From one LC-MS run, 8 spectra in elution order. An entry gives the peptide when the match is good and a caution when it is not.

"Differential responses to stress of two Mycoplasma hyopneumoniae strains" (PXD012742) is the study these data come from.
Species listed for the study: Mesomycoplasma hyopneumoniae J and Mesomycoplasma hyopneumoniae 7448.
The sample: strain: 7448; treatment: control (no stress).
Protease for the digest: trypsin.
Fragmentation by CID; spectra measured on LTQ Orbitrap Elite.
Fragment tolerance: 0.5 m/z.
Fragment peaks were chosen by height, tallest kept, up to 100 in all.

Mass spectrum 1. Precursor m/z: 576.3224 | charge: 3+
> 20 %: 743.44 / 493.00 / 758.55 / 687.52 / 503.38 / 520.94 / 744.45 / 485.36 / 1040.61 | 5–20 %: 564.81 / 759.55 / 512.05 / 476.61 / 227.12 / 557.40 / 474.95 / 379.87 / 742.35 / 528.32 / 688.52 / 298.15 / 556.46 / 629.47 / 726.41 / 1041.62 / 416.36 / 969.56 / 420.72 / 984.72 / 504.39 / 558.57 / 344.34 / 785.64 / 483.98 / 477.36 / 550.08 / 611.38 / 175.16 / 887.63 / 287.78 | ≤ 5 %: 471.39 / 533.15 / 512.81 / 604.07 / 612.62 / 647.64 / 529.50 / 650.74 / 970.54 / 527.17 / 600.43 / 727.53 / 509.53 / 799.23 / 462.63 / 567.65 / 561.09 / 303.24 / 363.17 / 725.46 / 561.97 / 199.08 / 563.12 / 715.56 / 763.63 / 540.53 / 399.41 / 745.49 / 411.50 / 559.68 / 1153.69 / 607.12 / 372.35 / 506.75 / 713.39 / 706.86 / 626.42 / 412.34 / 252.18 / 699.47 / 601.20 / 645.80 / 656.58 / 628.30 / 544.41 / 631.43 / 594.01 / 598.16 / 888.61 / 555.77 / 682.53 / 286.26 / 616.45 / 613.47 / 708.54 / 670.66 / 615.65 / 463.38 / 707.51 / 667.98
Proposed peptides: {"RQ(+0.98)LETNPEAIASIKR": 0.90, "RQLETN(+0.98)PEAIASIKR": 0.05}
Chemical formula: C73H127N23O25; Neutral mass: 1725.945 Da
Peak annotations (first sequence): 175.16 y1; 303.24 y2; 379.87 y7++; 416.36 y3; 476.61 b8-H2O++ or b8-NH3++; 485.36 b8++ or y4-H2O; 493.00 y9++; 503.38 y4; 504.39 y4 M+1; 512.05 b9-H2O++; 520.94 b9++; 528.32 b4; 529.50 b4 M+1; 556.46 y5-H2O; 557.40 y5-NH3; 600.43 y11++; 611.38 b5-H2O; 629.47 b5; 687.52 y6; 688.52 y6 M+1; 725.46 b6-H2O; 726.41 b6-NH3; 727.53 b6-NH3 M+1; 743.44 b6; 744.45 b6 M+1; 758.55 y7; 759.55 y7 M+1; 887.63 y8; 888.61 y8 M+1; 969.56 b8; 970.54 b8 M+1; 984.72 y9; 1040.61 b9; 1041.62 b9 M+1; 1153.69 b10

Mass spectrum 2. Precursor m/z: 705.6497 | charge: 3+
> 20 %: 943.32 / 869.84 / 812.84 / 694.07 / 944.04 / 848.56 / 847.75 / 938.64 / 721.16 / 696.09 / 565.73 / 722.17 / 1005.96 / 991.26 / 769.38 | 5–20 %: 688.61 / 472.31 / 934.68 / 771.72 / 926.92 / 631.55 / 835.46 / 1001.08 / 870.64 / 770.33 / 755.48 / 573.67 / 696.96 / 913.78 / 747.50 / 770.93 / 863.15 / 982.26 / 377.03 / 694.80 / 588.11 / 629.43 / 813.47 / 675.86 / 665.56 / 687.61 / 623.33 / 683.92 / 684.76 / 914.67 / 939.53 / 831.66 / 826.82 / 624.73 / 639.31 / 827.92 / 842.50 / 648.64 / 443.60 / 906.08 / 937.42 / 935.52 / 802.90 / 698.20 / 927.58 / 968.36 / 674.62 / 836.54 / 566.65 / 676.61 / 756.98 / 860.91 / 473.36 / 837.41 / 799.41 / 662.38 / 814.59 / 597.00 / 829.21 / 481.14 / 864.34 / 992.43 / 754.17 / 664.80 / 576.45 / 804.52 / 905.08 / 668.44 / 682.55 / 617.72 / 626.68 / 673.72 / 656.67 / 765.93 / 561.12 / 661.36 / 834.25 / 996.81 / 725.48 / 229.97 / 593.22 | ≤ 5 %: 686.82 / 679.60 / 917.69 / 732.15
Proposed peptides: {"NDFNSFEDSKN(+0.98)DIQNQAK": 0.45, "NDFNSFEDSKNDIQN(+0.98)QAK": 0.25, "NDFNSFEDSKNDIQNQ(+0.98)AK": 0.15, "NDFNSFEDSKNDIQ(+0.98)NQAK": 0.10}
Neutral mass: 2113.927 Da
Peak annotations (first sequence): 229.97 b2; 377.03 b3; 573.67 y10++; 588.11 y5; 629.43 y16+++; 631.55 y11++; 696.09 y12++; 755.48 b13-H2O++; 769.38 y13++; 812.84 y14++; 869.84 y15++; 943.32 y16++; 1001.08 y17++

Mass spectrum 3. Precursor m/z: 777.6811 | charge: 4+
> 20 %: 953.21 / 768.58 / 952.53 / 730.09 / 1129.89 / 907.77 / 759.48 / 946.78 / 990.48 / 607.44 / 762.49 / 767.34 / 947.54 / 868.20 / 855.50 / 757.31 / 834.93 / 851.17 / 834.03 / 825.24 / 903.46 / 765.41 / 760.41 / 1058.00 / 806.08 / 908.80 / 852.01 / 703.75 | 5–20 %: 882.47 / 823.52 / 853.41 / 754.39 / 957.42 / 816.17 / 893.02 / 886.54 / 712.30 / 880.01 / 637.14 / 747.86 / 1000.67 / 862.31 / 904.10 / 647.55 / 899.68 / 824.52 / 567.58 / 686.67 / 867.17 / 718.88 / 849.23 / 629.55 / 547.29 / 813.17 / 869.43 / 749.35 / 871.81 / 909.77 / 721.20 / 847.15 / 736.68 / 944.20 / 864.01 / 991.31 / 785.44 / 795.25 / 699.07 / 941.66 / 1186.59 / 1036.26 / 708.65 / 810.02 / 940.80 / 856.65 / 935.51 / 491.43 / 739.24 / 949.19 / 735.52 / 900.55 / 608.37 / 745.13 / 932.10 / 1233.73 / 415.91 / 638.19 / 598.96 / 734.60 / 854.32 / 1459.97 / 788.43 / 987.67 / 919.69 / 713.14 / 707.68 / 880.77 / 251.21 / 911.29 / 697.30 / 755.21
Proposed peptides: {"HLEQVKLGSNSVLNQPQTTKEQ(+0.98)VISSLK at M+1": 0.50, "HLEQ(+0.98)VKLGSNSVLNQPQTTKEQVISSLK at M+1": 0.30}
Neutral mass: 3106.695 Da (M+1 peak)
Peak annotations (first sequence): 251.21 b2; 547.29 y5; 607.44 b5; 608.37 b5 M+1; 735.52 b6; 907.77 y16++; 953.21 y26+++; 987.67 b18++ or b27+++; 990.48 y27+++; 1058.00 y19++; 1129.89 y21++; 1186.59 y22++; 1459.97 y13

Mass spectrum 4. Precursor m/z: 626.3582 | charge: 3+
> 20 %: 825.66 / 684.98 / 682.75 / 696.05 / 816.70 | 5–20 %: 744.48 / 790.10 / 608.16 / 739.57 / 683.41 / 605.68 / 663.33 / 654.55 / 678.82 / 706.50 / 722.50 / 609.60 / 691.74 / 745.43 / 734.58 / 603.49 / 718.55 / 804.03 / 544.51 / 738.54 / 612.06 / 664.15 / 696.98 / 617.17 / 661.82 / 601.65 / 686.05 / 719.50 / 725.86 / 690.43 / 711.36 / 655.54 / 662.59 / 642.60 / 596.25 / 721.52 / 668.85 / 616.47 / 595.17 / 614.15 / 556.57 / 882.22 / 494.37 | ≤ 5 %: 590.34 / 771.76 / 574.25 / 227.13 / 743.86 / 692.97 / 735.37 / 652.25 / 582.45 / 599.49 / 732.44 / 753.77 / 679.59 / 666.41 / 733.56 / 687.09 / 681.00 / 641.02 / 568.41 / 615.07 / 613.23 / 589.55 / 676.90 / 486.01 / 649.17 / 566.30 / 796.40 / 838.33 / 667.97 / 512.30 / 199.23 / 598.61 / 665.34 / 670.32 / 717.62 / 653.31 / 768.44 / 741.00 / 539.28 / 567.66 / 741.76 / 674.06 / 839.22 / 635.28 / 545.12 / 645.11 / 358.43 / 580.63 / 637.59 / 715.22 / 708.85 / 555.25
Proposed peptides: {"IIATIGPSTQDYEVLKK at M+1": 0.99}
Chemical formula: C85H142N20O27; Neutral mass: 1876.053 Da (M+1 peak)
Peak annotations: 227.13 b2; 512.30 b5; 605.68 y10++; 616.47 y5; 654.55 y11++; 666.41 b7; 682.75 y12++; 739.57 y13++; 790.10 y14++; 816.70 y15-H2O++; 825.66 y15++

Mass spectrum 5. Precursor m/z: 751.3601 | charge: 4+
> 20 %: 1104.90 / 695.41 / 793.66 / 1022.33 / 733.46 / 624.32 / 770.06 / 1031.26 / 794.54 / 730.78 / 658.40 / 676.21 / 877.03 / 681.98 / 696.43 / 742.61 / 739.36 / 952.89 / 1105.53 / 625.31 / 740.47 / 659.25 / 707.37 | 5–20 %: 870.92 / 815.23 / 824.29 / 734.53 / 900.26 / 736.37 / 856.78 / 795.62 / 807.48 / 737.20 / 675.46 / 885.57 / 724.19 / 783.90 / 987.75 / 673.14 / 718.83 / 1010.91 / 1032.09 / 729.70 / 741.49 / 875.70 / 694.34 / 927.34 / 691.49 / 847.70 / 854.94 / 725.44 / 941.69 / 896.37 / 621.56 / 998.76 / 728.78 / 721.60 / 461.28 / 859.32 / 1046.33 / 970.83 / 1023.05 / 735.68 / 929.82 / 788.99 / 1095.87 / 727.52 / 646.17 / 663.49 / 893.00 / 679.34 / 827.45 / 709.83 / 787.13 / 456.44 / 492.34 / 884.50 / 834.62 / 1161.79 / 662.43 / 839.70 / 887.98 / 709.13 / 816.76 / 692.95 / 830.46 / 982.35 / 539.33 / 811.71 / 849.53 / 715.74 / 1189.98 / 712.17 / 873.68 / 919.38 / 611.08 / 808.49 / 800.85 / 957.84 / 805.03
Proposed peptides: {"AKVSPNSVQ(+0.98)AYVM(+15.99)GEHGDSSFVAYSNIK": 0.20, "AKVSPN(+0.98)SVQAYVM(+15.99)GEHGDSSFVAYSNIK": 0.15, "AKVSPNSVQAYVM(+15.99)GEHGDSSFVAYSNIK at M+1": 0.10}
Neutral mass: 3001.411 Da
Peak annotations (first sequence): 461.28 y4; 624.32 y5; 625.31 y5 M+1; 695.41 y6; 696.43 y6 M+1; 770.06 b22+++; 1031.26 b20++; 1104.90 b21++

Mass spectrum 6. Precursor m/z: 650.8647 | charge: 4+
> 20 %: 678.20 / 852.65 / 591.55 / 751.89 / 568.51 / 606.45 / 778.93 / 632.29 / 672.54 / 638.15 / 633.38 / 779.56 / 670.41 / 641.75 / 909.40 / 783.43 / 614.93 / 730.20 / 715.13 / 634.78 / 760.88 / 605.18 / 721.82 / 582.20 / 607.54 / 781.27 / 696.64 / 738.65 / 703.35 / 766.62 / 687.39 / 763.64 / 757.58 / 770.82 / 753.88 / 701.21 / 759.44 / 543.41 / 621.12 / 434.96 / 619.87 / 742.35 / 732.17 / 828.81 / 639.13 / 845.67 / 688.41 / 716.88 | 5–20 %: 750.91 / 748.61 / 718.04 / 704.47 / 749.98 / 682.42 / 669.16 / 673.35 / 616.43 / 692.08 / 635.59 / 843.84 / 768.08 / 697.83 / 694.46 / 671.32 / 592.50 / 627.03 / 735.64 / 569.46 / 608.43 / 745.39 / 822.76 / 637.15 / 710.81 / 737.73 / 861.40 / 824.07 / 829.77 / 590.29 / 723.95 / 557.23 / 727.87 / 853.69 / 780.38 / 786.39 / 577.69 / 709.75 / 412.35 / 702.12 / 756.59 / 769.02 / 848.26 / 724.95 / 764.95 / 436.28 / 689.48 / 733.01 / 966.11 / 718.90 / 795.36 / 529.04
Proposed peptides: {"AKIVGVTNLM(+15.99)DEN(+0.98)EIKSALTPVLK": 0.45, "AKIVGVTNLM(+15.99)DENEIKSALTPVLK at M+1": 0.40, "AKIVGVTN(+0.98)LM(+15.99)DENEIKSALTPVLK": 0.05}
Neutral mass: 2599.430 Da
Peak annotations (first sequence): 412.35 b4; 557.23 y5; 568.51 b6; 569.46 b6 M+1; 670.41 y6; 671.32 y6 M+1; 779.56 y14++; 783.43 b8; 909.40 y16++; 966.11 b18++

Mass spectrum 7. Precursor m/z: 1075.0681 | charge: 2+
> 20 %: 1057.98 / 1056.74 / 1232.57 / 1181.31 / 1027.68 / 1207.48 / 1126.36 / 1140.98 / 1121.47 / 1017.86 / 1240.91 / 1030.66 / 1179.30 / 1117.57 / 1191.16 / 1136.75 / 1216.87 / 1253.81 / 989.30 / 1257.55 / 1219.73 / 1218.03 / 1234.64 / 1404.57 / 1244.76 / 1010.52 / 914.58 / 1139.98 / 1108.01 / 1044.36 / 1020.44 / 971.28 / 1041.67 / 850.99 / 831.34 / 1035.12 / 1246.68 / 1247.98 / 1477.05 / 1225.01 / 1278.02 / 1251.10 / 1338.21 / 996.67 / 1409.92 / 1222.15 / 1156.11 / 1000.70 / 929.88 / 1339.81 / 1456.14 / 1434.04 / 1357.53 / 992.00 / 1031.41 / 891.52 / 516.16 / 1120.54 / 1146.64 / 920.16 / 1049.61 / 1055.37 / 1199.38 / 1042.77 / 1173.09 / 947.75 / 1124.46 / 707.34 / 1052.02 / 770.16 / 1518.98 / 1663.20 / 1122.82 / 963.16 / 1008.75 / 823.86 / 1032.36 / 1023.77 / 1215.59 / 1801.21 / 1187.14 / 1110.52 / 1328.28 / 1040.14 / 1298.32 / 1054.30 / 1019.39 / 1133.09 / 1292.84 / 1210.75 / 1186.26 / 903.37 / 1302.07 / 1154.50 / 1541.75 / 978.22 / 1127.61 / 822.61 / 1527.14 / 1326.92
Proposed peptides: {"NKEDSGLGLILWDFLVNSK at M+1": 0.99}
Chemical formula: C98H154N24O30; Neutral mass: 2148.122 Da (M+1 peak)
Peak annotations: 707.34 y6; 822.61 y7 or y15-H2O++; 1121.47 y9; 1234.64 y10; 1326.92 b12; 1404.57 y12

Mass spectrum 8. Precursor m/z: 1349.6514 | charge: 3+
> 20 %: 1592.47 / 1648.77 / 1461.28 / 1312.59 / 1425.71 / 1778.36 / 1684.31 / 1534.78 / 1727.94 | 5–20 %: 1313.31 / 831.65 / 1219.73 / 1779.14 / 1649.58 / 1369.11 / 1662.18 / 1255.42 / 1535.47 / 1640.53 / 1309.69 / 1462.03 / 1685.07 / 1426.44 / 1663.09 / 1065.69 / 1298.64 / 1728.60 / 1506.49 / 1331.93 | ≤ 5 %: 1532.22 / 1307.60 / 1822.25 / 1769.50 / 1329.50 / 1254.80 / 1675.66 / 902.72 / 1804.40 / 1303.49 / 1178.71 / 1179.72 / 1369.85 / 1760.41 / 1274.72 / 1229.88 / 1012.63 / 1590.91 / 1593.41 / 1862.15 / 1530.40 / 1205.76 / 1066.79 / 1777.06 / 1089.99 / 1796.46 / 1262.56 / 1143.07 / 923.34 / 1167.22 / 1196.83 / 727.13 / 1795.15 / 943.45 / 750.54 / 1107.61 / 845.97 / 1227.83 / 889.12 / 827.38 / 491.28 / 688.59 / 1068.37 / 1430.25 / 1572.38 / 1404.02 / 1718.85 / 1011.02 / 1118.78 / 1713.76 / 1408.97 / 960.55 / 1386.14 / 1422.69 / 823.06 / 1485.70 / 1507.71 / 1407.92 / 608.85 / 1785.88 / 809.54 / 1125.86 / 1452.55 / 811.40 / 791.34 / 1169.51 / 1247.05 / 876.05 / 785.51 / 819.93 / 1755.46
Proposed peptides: {"SSDNSTSAIDFAIIDATTTIEDDPEKELYN(+0.98)GLQTLTR at M+1": 0.90}
Chemical formula: C172H273N43O69; Neutral mass: 4045.932 Da (M+1 peak)
Peak annotations: 491.28 b5; 750.54 b8; 960.55 b10-H2O; 1068.37 y18++; 1107.61 b11-H2O; 1118.78 y19++; 1178.71 b12-H2O; 1196.83 b12; 1219.73 y21++; 1255.42 y22++; 1309.69 b13; 1312.59 y23++; 1369.11 y24++; 1461.28 y26++; 1534.78 y27++; 1572.38 b29++; 1590.91 b16-H2O; 1592.47 y28++; 1648.77 y29++; 1684.31 y30++; 1727.94 y31++; 1778.36 y32++ or y15; 1822.25 y33++